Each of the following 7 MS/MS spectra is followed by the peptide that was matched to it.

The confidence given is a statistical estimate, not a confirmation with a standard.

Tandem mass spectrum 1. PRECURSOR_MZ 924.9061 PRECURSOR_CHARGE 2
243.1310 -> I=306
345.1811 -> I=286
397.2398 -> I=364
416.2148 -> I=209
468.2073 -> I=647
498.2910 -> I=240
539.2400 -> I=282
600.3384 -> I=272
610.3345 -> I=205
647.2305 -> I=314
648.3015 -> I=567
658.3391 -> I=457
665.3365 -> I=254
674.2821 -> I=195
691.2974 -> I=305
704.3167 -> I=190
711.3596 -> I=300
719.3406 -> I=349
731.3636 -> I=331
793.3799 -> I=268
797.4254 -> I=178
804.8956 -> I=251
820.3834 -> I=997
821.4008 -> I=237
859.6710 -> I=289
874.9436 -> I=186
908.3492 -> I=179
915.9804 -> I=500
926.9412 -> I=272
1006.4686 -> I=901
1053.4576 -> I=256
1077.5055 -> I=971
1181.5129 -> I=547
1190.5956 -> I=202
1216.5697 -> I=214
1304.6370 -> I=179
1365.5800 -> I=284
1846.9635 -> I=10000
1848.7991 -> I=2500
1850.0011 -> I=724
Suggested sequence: (-17.03)-QLQDAEQEMEEMKEK (prob. 90%)
Bonds covered: 5 of 14
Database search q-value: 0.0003
Peak assignments:
* 468.2073 = b4
* 539.2400 = b5
* 691.2974 = y11++
* 793.3799 = y6
* 908.3492 = b8-NH3
* 1053.4576 = y8
* 1181.5129 = y9
* 1848.7991 = prec

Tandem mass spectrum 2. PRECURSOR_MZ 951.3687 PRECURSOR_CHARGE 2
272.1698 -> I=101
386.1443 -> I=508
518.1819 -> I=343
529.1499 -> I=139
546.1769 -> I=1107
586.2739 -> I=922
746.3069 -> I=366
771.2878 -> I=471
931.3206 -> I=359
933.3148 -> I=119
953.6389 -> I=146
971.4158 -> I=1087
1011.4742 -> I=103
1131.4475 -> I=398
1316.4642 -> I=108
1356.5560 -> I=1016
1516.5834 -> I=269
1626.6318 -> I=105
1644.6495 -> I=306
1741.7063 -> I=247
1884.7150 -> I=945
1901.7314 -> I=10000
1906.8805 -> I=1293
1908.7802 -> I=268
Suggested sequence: C(+57.02)PQC(+57.02)PQC(+57.02)PQC(+57.02)PGC(+57.02)PR (prob. 99%)
Bonds covered: 9 of 14
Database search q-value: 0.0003
Peak assignments:
* 272.1698 = y2
* 386.1443 = b3
* 518.1819 = a4
* 529.1499 = b4-NH3
* 546.1769 = b4
* 586.2739 = y5
* 746.3069 = y6
* 771.2878 = b6
* 931.3206 = b7
* 971.4158 = y8
* 1131.4475 = y9
* 1316.4642 = b10
* 1356.5560 = y11
* 1516.5834 = y12
* 1644.6495 = y13
* 1741.7063 = y14
* 1901.7314 = prec

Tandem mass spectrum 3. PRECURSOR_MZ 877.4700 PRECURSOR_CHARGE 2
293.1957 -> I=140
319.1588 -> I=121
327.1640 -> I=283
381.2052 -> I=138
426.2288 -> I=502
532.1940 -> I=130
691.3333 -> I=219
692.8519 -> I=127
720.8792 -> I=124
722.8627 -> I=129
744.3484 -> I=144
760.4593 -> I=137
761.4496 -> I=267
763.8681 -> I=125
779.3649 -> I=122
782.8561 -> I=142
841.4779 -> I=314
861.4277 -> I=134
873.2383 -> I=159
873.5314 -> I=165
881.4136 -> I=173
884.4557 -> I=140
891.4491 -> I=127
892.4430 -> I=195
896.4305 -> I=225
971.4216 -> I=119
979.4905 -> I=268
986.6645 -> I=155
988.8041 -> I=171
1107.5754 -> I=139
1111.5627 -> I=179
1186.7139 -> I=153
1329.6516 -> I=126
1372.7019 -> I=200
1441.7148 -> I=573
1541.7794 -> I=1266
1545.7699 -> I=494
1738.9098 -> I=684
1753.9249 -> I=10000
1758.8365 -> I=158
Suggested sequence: IVTGGSDNHLILMDLR (prob. 90%)
Bonds covered: 5 of 15
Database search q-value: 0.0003
Peak assignments:
* 720.8792 = y13++
* 744.3484 = b8
* 873.5314 = y7
* 881.4136 = b9
* 1107.5754 = b11
* 1541.7794 = y14
* 1753.9249 = prec

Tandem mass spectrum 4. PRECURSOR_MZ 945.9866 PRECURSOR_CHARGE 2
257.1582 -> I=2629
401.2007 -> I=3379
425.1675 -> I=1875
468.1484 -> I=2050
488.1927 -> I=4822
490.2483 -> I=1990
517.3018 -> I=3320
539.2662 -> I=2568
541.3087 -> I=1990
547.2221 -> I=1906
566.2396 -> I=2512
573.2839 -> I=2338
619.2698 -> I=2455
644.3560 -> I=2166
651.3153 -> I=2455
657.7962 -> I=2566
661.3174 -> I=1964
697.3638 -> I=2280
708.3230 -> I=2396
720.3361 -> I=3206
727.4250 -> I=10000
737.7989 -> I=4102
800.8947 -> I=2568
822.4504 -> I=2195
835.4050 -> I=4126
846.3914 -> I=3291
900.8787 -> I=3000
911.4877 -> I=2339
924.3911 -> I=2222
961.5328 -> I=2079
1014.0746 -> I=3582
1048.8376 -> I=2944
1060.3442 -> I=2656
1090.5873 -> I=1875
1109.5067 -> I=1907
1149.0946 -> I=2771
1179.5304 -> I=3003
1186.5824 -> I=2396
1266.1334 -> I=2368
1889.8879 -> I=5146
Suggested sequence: ETQELLSEAYPILEQK (prob. 90%)
Bonds covered: 5 of 15
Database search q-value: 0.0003
Peak assignments:
* 257.1582 = y2-H2O
* 488.1927 = b4
* 517.3018 = y4
* 727.4250 = y6
* 961.5328 = y8
* 1090.5873 = y9

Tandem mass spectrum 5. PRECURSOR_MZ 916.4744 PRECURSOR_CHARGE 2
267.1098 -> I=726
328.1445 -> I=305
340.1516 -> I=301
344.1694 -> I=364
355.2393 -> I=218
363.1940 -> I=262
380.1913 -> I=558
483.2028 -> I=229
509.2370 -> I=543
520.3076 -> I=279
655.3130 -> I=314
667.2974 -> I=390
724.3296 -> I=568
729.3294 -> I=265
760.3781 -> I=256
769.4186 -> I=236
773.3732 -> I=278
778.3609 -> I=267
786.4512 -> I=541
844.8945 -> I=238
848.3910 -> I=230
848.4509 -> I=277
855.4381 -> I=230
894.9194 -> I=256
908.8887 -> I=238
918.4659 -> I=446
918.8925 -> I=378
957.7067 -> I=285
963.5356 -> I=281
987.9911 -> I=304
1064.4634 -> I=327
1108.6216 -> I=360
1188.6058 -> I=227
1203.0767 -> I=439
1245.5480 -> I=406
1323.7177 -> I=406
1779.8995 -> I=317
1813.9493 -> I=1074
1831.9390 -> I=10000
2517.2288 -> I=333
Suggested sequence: HEIEGTGPPQAQLLWR (prob. 90%)
Bonds covered: 6 of 15
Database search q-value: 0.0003
Peak assignments:
* 267.1098 = b2
* 344.1694 = y2-NH3
* 380.1913 = b3
* 509.2370 = b4
* 667.2974 = b6
* 724.3296 = b7
* 786.4512 = y6
* 1108.6216 = y9
* 1323.7177 = y12
* 1831.9390 = prec

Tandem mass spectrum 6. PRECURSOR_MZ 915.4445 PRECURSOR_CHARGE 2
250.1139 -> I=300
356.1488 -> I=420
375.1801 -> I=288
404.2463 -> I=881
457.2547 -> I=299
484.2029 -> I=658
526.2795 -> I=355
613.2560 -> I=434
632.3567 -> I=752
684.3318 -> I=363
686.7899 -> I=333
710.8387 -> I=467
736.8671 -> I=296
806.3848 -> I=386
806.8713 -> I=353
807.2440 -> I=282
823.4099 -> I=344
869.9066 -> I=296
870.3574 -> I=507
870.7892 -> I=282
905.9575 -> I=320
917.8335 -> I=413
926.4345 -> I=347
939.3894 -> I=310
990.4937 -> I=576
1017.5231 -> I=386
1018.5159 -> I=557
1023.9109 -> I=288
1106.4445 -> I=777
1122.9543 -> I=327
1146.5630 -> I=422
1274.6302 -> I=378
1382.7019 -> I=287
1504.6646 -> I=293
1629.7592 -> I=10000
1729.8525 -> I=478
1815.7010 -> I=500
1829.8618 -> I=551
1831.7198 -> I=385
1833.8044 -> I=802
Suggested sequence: SLPEEQEQEQEVIGSK (prob. 90%)
Bonds covered: 6 of 15
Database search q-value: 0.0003
Peak assignments:
* 404.2463 = y4
* 484.2029 = internal-PEEQ
* 632.3567 = y6
* 684.3318 = b6
* 806.3848 = y14-H2O++
* 806.8713 = y14-NH3++
* 1017.5231 = y9
* 1146.5630 = y10
* 1274.6302 = y11
* 1629.7592 = y14

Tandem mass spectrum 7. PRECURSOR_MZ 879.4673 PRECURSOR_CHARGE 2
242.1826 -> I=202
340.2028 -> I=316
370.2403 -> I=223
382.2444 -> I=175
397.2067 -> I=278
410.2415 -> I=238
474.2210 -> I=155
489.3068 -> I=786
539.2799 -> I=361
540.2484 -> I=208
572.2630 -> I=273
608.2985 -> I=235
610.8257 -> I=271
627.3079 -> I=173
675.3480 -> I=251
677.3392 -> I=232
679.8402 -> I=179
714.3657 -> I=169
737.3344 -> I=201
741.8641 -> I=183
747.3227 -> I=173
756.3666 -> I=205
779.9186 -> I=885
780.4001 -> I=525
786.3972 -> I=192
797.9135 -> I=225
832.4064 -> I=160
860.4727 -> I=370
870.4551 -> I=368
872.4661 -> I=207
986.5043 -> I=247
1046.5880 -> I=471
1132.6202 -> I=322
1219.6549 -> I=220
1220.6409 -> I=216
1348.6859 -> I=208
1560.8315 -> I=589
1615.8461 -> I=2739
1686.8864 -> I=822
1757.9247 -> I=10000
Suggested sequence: AAGPLESSGKEEITQLK (prob. 99%)
Bonds covered: 8 of 16
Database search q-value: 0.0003
Peak assignments:
* 382.2444 = a5
* 397.2067 = internal-GPLE
* 410.2415 = b5
* 489.3068 = y4
* 539.2799 = b6
* 608.2985 = b7-H2O
* 677.3392 = b14-NH3++
* 779.9186 = y14++
* 797.9135 = b16-NH3++
* 860.4727 = y7
* 870.4551 = prec-H2O++
* 1132.6202 = y10
* 1219.6549 = y11
* 1348.6859 = y12
* 1615.8461 = y15
* 1686.8864 = y16
* 1757.9247 = prec

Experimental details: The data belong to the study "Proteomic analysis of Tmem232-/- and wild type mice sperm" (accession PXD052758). The sample was prepared from Mus musculus. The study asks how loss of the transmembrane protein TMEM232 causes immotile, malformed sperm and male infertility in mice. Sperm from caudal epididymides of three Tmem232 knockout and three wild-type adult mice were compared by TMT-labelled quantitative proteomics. Digest: trypsin. Data acquired on timsTOF Pro. Peaks come from MaxQuant's processed lists, in which most multiply charged fragments are given as 1+.